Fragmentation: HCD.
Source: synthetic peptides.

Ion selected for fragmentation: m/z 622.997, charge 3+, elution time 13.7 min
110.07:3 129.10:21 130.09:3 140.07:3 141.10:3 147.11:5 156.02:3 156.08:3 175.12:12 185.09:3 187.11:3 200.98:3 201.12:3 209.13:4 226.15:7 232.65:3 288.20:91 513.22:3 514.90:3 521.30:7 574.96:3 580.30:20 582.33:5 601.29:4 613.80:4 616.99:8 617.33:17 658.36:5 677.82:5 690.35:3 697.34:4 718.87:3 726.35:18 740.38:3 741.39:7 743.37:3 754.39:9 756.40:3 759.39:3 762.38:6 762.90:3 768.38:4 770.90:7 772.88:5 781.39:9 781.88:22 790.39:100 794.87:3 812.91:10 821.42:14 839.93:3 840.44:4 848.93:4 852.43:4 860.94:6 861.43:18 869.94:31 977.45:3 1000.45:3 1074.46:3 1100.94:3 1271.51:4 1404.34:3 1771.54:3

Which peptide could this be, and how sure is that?
KPTSGPEEARRPASDIR (prob. 0.99)

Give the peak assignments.
y1 = 175.12, b2-NH3 = 209.13, b2 = 226.15, y2 = 288.20, y9++ = 521.30, y16+++ = 580.30, precursor-H2O+++ = 616.99, precursor-NH3+++ = 617.33, y6 = 658.36, y12-NH3++ = 690.35, b7 = 697.34, y13-NH3++ = 718.87, y14-NH3++ = 762.38, y14++ = 770.90, b15-H2O++ = 781.39, b15-NH3++ = 781.88, b15++ = 790.39, y15-NH3++ = 812.91, y15++ = 821.42, y16-H2O++ = 860.94, y16-NH3++ = 861.43, y16++ = 869.94